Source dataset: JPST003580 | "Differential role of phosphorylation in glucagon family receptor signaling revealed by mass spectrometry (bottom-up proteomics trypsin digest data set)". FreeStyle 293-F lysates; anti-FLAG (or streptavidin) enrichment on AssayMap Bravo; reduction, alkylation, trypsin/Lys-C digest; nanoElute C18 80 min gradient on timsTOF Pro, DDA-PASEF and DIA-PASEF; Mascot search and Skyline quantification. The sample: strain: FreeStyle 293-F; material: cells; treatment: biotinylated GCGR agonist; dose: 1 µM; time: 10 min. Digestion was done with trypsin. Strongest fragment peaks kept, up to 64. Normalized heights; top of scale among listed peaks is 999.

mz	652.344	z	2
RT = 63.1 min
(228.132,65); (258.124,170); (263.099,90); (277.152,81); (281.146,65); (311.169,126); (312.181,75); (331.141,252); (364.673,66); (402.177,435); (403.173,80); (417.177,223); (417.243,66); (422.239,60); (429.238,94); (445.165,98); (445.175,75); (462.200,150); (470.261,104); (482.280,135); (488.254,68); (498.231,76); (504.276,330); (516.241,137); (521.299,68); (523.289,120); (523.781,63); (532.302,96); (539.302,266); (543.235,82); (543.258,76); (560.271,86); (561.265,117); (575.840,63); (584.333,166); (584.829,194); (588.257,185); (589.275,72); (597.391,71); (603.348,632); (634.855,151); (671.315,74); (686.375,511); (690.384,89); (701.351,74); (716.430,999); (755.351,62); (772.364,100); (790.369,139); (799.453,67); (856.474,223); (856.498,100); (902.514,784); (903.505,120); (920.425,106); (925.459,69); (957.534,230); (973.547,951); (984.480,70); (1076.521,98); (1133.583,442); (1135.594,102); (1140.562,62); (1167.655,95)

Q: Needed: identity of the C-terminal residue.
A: Arginine (R).

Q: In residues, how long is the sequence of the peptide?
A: Number of residues: 10.

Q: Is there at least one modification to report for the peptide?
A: Yes. Reportable: carbamidomethylation on the N-terminus and carbamidomethylation on C2.

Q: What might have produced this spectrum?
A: (cam)-LC(cam)AWLVSELR
Confidence: fairly high, 90%

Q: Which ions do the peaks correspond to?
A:
417.243	y3
504.276	y4
603.348	y5
716.430	y6
902.514	y7
973.547	y8
1133.583	y9
331.141	b2
402.177	b3
588.257	b4
701.351	b5
258.124	internal AW